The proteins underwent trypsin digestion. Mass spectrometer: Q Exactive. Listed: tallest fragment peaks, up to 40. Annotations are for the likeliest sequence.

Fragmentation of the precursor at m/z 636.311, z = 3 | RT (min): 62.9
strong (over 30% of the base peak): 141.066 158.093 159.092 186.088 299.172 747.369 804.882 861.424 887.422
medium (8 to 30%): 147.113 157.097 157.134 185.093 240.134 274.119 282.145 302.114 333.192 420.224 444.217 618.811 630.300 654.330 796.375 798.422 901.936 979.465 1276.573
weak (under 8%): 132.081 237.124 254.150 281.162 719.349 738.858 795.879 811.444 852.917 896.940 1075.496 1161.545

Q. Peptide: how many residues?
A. The peptide is 16 residues long.

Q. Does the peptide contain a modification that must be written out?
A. None.

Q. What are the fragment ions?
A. 147.113 (y1 +K), 333.192 (y2 +W), 420.224 (y3 +S), 719.349 (y6 +GQN), 979.465 (y8 +PY), 618.811 (y10(2+) +TR), 654.330 (y11(2+) +A), 747.369 (y12(2+) +W), 804.882 (y13(2+) +D), 861.424 (y14(2+) +I), 896.940 (y15(2+) +A), 186.088 (b2 +NA), 299.172 (b3 +I), 738.858 (y12-17(2+)), 795.879 (y13-18(2+)), 796.375 (y13-17(2+)), 852.917 (y14-17(2+)), 281.162 (b3-18), 282.145 (b3-17), 158.093 (a2), 274.119 (SW internal), 302.114 (DW internal), 159.092 (Imm-W)

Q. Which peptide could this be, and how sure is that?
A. NAIDWATRPYGQNSWK (0.99)

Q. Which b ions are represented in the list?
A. b2 and b3.

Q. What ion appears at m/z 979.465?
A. m/z 979.465 is due to y8, that is, the last 8 residues (PYGQNSWK), charge 1+.